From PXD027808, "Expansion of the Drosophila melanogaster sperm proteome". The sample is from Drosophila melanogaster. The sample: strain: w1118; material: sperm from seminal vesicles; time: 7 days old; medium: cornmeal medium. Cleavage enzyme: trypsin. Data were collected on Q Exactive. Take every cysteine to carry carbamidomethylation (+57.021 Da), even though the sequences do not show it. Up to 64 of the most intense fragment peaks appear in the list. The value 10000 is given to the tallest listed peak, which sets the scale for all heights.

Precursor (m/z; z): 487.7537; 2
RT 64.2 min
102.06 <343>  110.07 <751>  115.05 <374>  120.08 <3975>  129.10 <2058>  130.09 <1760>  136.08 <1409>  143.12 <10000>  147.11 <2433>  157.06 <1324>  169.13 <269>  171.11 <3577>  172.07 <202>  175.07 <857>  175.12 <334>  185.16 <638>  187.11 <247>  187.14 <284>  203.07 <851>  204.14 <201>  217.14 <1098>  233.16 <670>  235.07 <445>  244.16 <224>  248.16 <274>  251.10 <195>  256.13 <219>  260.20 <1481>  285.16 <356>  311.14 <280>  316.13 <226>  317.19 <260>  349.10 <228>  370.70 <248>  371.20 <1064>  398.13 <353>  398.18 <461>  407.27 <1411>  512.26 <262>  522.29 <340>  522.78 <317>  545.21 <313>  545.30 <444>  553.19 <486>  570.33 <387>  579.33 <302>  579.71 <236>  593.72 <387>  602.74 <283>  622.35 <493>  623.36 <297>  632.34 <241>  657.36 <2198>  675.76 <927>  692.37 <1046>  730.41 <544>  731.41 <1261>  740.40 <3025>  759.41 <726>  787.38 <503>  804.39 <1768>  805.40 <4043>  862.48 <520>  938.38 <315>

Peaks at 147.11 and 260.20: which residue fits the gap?
The peaks are 113.09 apart, matching leucine or isoleucine (L/I) with residue mass 113.08.

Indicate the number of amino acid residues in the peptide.
Residue count: 8.

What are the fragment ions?
147.11 → y1+
260.20 → y2+
407.27 → y3+
570.33 → y4+
657.36 → y5+
804.39 → y6+
171.11 → b2+
129.10 → y1-H2O+
130.09 → y1-NH3+
740.40 → y6-CH4SO+
143.12 → a2+
235.07 → internal M[Oxidation]S
251.10 → internal SY
311.14 → internal YF
545.21 → internal M[Oxidation]SYF
120.08 → F immonium
136.08 → Y immonium

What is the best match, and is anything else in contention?
  GLM[Oxidation]SYFLK (confidence 99%)

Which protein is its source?
AT24804p (CG31025, Q6NN96), residues 633 to 640; number of other genes with the same peptide: 1.